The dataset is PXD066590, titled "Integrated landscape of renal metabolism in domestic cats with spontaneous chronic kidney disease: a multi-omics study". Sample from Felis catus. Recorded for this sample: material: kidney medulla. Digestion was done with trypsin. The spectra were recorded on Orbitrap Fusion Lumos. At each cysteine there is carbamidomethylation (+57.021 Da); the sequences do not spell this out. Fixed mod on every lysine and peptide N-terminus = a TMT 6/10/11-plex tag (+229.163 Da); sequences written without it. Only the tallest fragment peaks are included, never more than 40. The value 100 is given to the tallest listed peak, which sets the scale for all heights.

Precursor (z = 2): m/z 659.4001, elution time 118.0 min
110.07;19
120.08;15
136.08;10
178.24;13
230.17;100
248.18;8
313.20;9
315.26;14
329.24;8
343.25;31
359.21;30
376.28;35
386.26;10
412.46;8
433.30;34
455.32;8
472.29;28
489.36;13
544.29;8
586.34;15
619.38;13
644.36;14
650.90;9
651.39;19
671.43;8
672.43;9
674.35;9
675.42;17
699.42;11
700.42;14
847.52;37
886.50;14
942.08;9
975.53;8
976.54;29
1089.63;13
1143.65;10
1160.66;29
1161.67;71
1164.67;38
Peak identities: intact tag = 230.17, a1 = 315.26, b1 = 343.25, y1 = 376.28, y2 = 433.30, b2 = 472.29, b3 = 586.34, y3 = 619.38, b4 = 699.42
Putative peptide: LENLWGK, 99%
Calculated monoisotopic mass: 1316.7858 Da
Mass error: -0.1 ppm
Explained intensity: 35%
Organism: Felis catus
Precursor neutral mass: 1316.786 Da
Residues whose order the peaks leave open: none